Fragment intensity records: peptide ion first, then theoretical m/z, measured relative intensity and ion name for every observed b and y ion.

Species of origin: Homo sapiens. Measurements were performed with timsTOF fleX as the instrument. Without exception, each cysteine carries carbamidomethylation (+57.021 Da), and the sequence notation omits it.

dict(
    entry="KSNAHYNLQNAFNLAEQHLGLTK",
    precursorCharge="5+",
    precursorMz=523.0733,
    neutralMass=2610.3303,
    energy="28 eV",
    MZ=[778.415, 808.402, 842.444, 908.442, 925.510, 996.547],
    rel=[100, 82, 26, 76, 50, 48],
    ann=["y14²⁺", "b14²⁺", "y15²⁺", "b16²⁺", "y8", "y9"]
)

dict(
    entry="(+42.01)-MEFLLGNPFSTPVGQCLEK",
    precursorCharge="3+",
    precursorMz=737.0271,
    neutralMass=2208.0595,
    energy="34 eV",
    MZ=[847.402, 880.456, 930.471, 944.455, 953.990, 1031.519, 1118.551],
    rel=[48, 16, 100, 41, 59, 34, 16],
    ann=["b7", "y16²⁺", "y8", "b8", "y17²⁺", "y9", "y10"]
)

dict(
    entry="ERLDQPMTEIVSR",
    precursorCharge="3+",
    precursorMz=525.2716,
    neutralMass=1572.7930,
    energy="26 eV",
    MZ=[835.434, 870.414, 932.487, 971.461, 1100.504],
    rel=[38, 18, 66, 100, 12],
    ann=["y7", "b7", "y8", "b8", "b9"]
)

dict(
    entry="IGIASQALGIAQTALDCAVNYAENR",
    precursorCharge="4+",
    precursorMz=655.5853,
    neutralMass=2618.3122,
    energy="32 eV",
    MZ=[698.320, 766.348, 848.391, 865.416, 924.551, 936.453, 995.588, 1096.484],
    rel=[100, 56, 56, 78, 77, 42, 73, 81],
    ann=["y12²⁺", "y6", "y15²⁺", "y7", "b10", "y8", "b11", "y9"]
)

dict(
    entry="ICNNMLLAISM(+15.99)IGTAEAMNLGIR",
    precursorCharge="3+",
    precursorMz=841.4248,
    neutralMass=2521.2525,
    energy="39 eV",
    MZ=[502.208, 774.429, 832.429, 903.472, 930.454, 945.513, 974.509, 1043.538, 1075.556, 1132.578],
    rel=[100, 24, 44, 36, 9, 29, 51, 54, 34, 48],
    ann=["b4", "y7", "y16²⁺", "y8", "b8", "y18²⁺", "y9", "b9", "y10", "y11"]
)

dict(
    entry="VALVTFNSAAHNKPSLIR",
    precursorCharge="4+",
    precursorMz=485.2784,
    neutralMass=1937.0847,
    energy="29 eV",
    MZ=[613.320, 827.510, 827.955, 964.569, 1035.606, 1106.643],
    rel=[100, 37, 23, 40, 66, 12],
    ann=["b12²⁺", "y7", "y15²⁺", "y8", "y9", "y10"]
)

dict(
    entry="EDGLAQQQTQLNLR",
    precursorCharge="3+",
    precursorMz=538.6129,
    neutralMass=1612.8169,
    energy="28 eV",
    MZ=[870.395, 872.495, 971.443, 1000.553, 1099.501, 1128.612],
    rel=[22, 100, 29, 50, 24, 11],
    ann=["b8", "y7", "b9", "y8", "b10", "y9"]
)

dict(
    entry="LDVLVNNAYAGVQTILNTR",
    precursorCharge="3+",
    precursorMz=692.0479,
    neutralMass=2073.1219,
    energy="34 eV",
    MZ=[616.378, 839.462, 845.484, 944.552, 1001.574, 1002.525, 1072.611, 1073.563, 1130.584],
    rel=[14, 100, 14, 61, 51, 46, 31, 14, 28],
    ann=["y5", "b8", "y7", "y8", "y9", "b9", "y10", "b10", "b11"]
)

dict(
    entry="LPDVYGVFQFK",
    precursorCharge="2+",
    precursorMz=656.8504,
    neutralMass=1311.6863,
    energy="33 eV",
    MZ=[888.461, 891.461, 987.530, 1019.520, 1102.557, 1166.588],
    rel=[95, 84, 86, 100, 76, 27],
    ann=["y7", "b8", "y8", "b9", "y9", "b10"]
)

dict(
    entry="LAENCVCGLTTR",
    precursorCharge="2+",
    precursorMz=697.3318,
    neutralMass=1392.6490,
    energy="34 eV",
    MZ=[806.419, 904.365, 966.450, 1017.449, 1080.492],
    rel=[100, 62, 55, 77, 40],
    ann=["y7", "b8", "y8", "b9", "y9"]
)

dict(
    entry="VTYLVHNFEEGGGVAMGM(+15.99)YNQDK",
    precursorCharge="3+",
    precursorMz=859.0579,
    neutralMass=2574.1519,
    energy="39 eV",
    MZ=[537.223, 643.779, 645.312, 672.290, 814.340, 871.361, 881.417, 954.935, 974.509, 1000.417, 1002.402, 1049.952, 1073.439, 1103.552, 1106.494, 1172.507, 1232.595],
    rel=[11, 71, 29, 29, 10, 25, 71, 31, 69, 43, 50, 100, 19, 36, 19, 45, 35],
    ann=["y9²⁺", "y12²⁺", "b11²⁺", "y13²⁺", "y6", "y7", "b17²⁺", "b18²⁺", "b8", "y18²⁺", "y8", "y19²⁺", "y9", "b9", "y20²⁺", "y10", "b10"]
)

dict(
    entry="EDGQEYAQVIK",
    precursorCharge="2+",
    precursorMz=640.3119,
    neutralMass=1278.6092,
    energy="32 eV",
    MZ=[559.199, 721.424, 722.263, 850.467, 978.525, 1020.427, 1035.547, 1133.511, 1150.574],
    rel=[97, 33, 30, 51, 18, 33, 100, 25, 30],
    ann=["b5", "y6", "b6", "y7", "y8", "b9", "y9", "b10", "y10"]
)

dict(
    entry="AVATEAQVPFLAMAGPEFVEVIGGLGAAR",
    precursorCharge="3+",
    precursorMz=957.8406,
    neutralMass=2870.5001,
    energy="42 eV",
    MZ=[736.399, 813.494, 942.537, 1014.525, 1041.605],
    rel=[66, 100, 89, 29, 100],
    ann=["y15²⁺", "y9", "y10", "b10", "y11"]
)